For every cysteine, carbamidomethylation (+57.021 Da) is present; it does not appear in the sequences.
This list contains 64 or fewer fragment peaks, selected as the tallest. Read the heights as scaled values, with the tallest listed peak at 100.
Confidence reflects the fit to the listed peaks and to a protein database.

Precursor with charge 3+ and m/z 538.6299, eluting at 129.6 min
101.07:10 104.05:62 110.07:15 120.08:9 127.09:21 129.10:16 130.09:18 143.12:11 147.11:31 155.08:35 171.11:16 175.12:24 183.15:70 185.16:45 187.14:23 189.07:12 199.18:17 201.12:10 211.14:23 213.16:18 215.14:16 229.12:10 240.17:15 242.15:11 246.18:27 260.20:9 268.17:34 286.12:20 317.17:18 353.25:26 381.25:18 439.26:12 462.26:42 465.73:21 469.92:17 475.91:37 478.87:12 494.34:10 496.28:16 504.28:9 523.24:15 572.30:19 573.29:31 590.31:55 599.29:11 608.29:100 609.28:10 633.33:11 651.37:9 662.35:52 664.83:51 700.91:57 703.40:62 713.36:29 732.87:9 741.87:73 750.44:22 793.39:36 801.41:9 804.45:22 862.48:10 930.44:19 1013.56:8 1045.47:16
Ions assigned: 101.07 (Imm-Q), 129.10 (y1-H2O), 130.09 (y1-NH3), 143.12 (a2), 147.11 (y1), 171.11 (b2), 240.17 (a3), 246.18 (y2), 268.17 (b3), 353.25 (a4), 381.25 (b4), 439.26 (int PILD), 462.26 (y4), 494.34 (b5), 572.30 (y5-H2O), 573.29 (y5-NH3), 590.31 (y5), 703.40 (y6), 804.45 (y7)
Possible peptides:
  IGPILDNSTLQSEVK (very strong)
Modified residues: none; Molecular formula: C70H120N18O25; Cleavages seen: 10 of 14; Protein match: Serine/threonine-protein phosphatase 2A 65 kDa regulatory subunit A alpha isoform (PPP2R1A, P30153); Organism: Homo sapiens; Measured neutral mass: 1612.868 Da; Order not fixed by the main ion series: I1-G2, D6-S8, S12-E13

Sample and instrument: The sample derives from Homo sapiens. Sample conditions: material: colorectal tissue, microdissected cells (FFPE); clinical group: adenoma. Enzyme: trypsin. The technique used to fragment the peptides was HCD.